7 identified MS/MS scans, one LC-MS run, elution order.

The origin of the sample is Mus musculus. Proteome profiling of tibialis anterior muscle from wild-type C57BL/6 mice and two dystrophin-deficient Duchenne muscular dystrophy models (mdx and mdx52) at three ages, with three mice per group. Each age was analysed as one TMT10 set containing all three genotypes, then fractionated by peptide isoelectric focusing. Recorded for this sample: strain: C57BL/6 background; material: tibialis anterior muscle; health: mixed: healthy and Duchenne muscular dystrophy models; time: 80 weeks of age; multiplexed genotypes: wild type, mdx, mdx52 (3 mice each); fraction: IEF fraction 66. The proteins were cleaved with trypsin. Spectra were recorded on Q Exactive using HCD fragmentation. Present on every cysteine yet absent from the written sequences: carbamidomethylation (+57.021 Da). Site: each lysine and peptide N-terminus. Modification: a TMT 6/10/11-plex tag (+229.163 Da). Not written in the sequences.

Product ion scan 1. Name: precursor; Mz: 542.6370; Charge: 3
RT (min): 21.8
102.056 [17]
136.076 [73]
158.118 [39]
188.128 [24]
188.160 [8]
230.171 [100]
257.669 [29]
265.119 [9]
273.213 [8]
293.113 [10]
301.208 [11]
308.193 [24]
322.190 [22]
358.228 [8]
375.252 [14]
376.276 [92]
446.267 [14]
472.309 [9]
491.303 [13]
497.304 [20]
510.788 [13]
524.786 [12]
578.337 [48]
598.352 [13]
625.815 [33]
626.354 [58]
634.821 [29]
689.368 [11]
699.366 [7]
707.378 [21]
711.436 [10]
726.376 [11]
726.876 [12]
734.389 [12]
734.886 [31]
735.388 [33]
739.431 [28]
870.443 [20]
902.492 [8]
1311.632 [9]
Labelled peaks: {"102.056": "imm(E)", "136.076": "imm(Y)", "230.171": "cleaved tag", "257.669": "b3(2+)", "265.119": "internal YE-CO", "273.213": "a1", "293.113": "internal YE", "301.208": "b1", "322.190": "b4(2+)", "358.228": "b2", "376.276": "y1", "491.303": "y2", "497.304": "b3-NH3", "524.786": "b7(2+)", "578.337": "y3", "625.815": "b9(2+)", "689.368": "y4-H2O", "707.378": "y4", "739.431": "b5-NH3", "870.443": "y5", "902.492": "b6-NH3"}
Assignment: AGREIYESDK, 99%
PTMs: only the fixed ones
Explained intensity: 61%
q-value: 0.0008
Species: Mus musculus

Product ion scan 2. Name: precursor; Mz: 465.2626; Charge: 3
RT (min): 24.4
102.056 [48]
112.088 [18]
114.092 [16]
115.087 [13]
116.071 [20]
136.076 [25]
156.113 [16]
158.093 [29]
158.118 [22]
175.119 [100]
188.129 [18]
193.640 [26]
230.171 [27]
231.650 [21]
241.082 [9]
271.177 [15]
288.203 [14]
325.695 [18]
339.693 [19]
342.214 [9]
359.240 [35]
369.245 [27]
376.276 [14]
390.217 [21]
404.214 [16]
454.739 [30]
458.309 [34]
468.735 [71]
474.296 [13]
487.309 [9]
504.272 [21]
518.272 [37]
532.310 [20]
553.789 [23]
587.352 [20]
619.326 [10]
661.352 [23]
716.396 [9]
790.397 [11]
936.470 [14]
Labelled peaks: {"102.056": "imm(E)", "112.088": "imm(R-NH3)", "136.076": "imm(Y)", "158.093": "y1-NH3", "175.119": "y1", "193.640": "b1(2+)", "230.171": "cleaved tag", "271.177": "y2-NH3", "288.203": "y2", "339.693": "b3(2+)", "342.214": "y3-NH3", "359.240": "y3", "404.214": "b4(2+)", "458.309": "y4", "468.735": "b5(2+)", "518.272": "b6(2+)", "532.310": "b2-NH3", "553.789": "b7(2+)", "587.352": "y5", "661.352": "b3-NH3", "716.396": "y6", "790.397": "b4-NH3", "936.470": "b5"}
Assignment: RYEEEVALR, 99%
PTMs: only the fixed ones
Explained intensity: 68%
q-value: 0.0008

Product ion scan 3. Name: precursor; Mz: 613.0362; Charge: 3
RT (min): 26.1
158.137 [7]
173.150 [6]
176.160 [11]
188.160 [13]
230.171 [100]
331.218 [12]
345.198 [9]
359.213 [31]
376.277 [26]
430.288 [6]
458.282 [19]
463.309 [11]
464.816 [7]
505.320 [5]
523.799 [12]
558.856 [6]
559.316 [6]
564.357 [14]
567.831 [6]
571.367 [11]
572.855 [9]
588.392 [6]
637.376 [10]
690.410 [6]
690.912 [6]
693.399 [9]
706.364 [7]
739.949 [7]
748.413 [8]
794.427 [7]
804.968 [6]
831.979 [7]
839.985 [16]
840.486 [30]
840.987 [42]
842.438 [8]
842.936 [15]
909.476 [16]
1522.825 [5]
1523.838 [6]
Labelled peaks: {"230.171": "cleaved tag", "331.218": "a1", "359.213": "b1", "376.277": "y1", "430.288": "a2", "458.282": "b2", "463.309": "y2", "464.816": "b4(2+)", "564.357": "y3", "571.367": "b3", "572.855": "b6(2+)", "637.376": "b7(2+)", "690.410": "y8(2+)", "690.912": "y8(2+)+i", "693.399": "y4", "739.949": "y9(2+)", "909.476": "y6"}
Assignment: EVLKSEETSK, 99%
PTMs: only the fixed ones
Explained intensity: 55%
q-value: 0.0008
Species: Mus musculus

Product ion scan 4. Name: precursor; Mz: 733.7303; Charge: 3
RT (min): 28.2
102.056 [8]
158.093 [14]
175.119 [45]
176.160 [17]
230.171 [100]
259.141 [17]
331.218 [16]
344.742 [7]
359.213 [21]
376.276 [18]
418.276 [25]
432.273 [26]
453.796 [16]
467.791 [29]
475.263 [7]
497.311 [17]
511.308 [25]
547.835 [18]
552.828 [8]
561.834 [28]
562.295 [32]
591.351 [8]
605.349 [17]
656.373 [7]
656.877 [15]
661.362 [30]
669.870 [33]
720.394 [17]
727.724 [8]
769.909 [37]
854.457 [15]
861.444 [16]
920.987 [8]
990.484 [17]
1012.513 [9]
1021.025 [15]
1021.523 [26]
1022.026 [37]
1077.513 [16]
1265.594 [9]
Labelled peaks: {"102.056": "imm(E)", "158.093": "y1-NH3", "175.119": "y1", "230.171": "cleaved tag", "259.141": "y2-NH3", "331.218": "a1", "359.213": "b1", "432.273": "b3(2+)", "467.791": "b4(2+)", "475.263": "y4", "511.308": "b5(2+)", "552.828": "b6-H2O(2+)", "561.834": "b6(2+)", "562.295": "y5", "605.349": "b7(2+)", "661.362": "y6", "669.870": "b8(2+)", "727.724": "precursor-H2O(3+)", "769.909": "b10(2+)", "861.444": "y8", "920.987": "y15(2+)", "990.484": "y9", "1077.513": "y10", "1265.594": "y12"}
Assignment: EKFASTSEEAVSAQTR, 99%
PTMs: only the fixed ones
Explained intensity: 68%
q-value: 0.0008
Species: Mus musculus

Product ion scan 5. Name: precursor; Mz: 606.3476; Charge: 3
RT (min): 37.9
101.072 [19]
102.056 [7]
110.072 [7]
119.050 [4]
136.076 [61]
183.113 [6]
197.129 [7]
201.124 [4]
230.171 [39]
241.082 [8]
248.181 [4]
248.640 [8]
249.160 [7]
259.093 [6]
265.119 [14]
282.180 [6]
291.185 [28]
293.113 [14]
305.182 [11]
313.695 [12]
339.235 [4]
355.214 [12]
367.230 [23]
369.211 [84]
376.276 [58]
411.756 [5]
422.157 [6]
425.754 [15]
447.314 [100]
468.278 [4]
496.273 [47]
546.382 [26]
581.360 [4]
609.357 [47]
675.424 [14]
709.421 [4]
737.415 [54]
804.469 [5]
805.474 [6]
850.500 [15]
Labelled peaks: {"101.072": "imm(Q)", "102.056": "imm(E)", "110.072": "imm(H)", "136.076": "imm(Y)", "230.171": "cleaved tag", "241.082": "internal EE-H2O", "248.640": "b2(2+)", "259.093": "internal EE", "265.119": "internal YE-CO", "293.113": "internal YE", "305.182": "b3(2+)", "339.235": "a1", "367.230": "b1", "369.211": "b4(2+)", "376.276": "y1", "422.157": "internal YEE", "425.754": "b5(2+)", "447.314": "y2", "468.278": "a2", "496.273": "b2", "546.382": "y3", "581.360": "a3", "609.357": "b3", "675.424": "y4", "709.421": "a4", "737.415": "b4", "804.469": "y5", "850.500": "b5"}
Assignment: HEIQIYEEVAK, 99%
PTMs: only the fixed ones
Explained intensity: 87%
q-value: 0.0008
Species: Mus musculus

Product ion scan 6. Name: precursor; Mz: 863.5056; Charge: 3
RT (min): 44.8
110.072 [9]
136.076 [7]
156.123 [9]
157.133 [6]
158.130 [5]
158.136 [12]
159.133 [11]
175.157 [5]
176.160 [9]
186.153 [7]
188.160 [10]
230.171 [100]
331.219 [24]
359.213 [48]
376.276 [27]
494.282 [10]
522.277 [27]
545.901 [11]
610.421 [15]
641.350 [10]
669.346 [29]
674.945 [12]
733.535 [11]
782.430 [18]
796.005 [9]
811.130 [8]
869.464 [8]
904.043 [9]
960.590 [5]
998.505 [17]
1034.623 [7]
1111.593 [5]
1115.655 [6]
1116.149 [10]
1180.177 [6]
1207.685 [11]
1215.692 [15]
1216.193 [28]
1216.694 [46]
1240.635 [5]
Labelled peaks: {"136.076": "imm(Y)", "230.171": "cleaved tag", "331.219": "a1", "359.213": "b1", "376.276": "y1", "494.282": "a2", "522.277": "b2", "545.901": "y3(2+)", "610.421": "y4(2+)", "641.350": "a3", "669.346": "b3", "674.945": "y5(2+)", "733.535": "y2", "782.430": "b4", "796.005": "y7(2+)", "869.464": "b5", "904.043": "y9(2+)", "960.590": "y10(2+)", "998.505": "b6", "1111.593": "b7", "1115.655": "y12(2+)", "1116.149": "y12(2+)+i", "1240.635": "b8"}
Assignment: EYFLSEIEEEKKK, 99%
PTMs: only the fixed ones
Explained intensity: 67%
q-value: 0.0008
Species: Mus musculus

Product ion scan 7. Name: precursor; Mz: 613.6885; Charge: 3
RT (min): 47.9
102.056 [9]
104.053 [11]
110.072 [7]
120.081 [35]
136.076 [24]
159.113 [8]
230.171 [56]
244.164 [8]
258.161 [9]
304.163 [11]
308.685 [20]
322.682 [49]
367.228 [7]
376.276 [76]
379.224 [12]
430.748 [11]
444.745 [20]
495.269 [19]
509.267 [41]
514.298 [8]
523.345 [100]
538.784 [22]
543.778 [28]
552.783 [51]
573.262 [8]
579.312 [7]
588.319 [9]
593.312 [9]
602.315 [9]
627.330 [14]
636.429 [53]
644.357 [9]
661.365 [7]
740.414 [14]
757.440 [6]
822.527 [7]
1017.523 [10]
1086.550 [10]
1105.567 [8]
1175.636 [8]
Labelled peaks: {"102.056": "imm(E)", "104.053": "imm(M)", "120.081": "imm(F)", "230.171": "cleaved tag", "258.161": "b2(2+)", "322.682": "b3(2+)", "376.276": "y1", "379.224": "b4(2+)", "444.745": "b5(2+)", "509.267": "b6(2+)", "523.345": "y2", "543.778": "b7-H2O(2+)", "552.783": "b7(2+)", "593.312": "b8-H2O(2+)", "602.315": "b8(2+)", "627.330": "b3-NH3", "636.429": "y3", "644.357": "b3", "740.414": "b4-NH3", "757.440": "b4", "822.527": "y5", "1017.523": "b6", "1086.550": "b7-H2O"}
Assignment: REEIMESVLFK, 99%
PTMs: only the fixed ones
Explained intensity: 77%
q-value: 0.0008
Species: Mus musculus